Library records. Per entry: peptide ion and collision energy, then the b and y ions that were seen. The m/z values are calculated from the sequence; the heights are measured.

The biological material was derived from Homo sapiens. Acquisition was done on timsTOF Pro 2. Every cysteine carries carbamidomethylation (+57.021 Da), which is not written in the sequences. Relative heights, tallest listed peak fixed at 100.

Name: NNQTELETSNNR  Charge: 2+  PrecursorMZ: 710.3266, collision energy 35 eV
(490.237 89) [y4];
(591.284 96) [y5];
(720.327 82) [y6];
(833.411 50) [y7];
(962.454 100) [y8];
(1063.501 77) [y9]

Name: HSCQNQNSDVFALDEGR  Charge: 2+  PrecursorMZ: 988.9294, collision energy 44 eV
(589.294 61) [y5];
(660.331 66) [y6];
(906.468 58) [y8];
(1071.391 73) [b9];
(1108.527 100) [y10]

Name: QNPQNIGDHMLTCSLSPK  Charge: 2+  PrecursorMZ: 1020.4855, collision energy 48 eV
(331.198 33) [y3];
(468.220 100) [b4];
(531.314 48) [y5];
(582.263 71) [b5];
(691.344 45) [y6];
(695.347 14) [b6];
(792.392 23) [y7];
(905.476 66) [y8];
(1004.454 50) [b9]

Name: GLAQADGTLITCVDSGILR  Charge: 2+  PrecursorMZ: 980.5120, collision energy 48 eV
(370.208 44) [b4];
(441.246 99) [b5];
(458.309 88) [y4];
(545.341 36) [y5];
(556.273 52) [b6];
(660.367 100) [y6];
(759.436 68) [y7];
(827.426 68) [b9];
(919.467 96) [y8];
(940.510 57) [b10];
(1020.514 49) [y9];
(1133.598 52) [y10];
(1246.682 62) [y11];
(1404.752 15) [y13];
(1519.778 40) [y14];
(1590.816 40) [y15]

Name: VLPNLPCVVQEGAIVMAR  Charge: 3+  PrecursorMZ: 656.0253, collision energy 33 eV
(476.265 55) [y4];
(537.340 42) [b5];
(589.349 50) [y5];
(660.386 29) [y6];
(717.408 100) [y7];
(794.423 31) [b7];
(846.450 58) [y8];
(893.491 38) [b8];
(974.509 74) [y9];
(992.560 35) [b9];
(1073.577 37) [y10]

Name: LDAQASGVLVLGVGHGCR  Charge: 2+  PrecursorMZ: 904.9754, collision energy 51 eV
(392.171 45) [y3];
(428.214 61) [b4];
(499.251 100) [b5];
(529.230 76) [y4];
(586.251 73) [y5];
(586.283 76) [b6];
(643.305 79) [b7];
(742.341 98) [y7];
(742.373 51) [b8];
(855.425 25) [y8];
(855.457 96) [b9];
(954.494 53) [y9];
(954.525 41) [b10];
(1067.578 59) [y10];
(1067.609 56) [b11];
(1124.631 62) [b12];
(1166.646 70) [y11];
(1223.668 58) [y12];
(1310.700 53) [y13];
(1417.780 82) [b15]

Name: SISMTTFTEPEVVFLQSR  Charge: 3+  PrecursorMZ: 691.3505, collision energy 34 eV
(262.151 30) [y2];
(390.210 36) [y3];
(503.294 51) [y4];
(537.801 24) [y9++];
(650.362 100) [y5];
(749.430 24) [y6];
(848.499 62) [y7];
(977.541 16) [y8];
(998.450 8) [b9];
(1074.594 23) [y9]

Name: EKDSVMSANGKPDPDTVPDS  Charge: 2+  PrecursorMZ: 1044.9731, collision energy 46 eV
(318.130 38) [y3];
(373.172 100) [b3];
(417.198 84) [y4];
(690.313 66) [b6];
(730.325 56) [y7];
(848.382 42) [b8];
(1127.521 20) [y11];
(1312.602 26) [y13]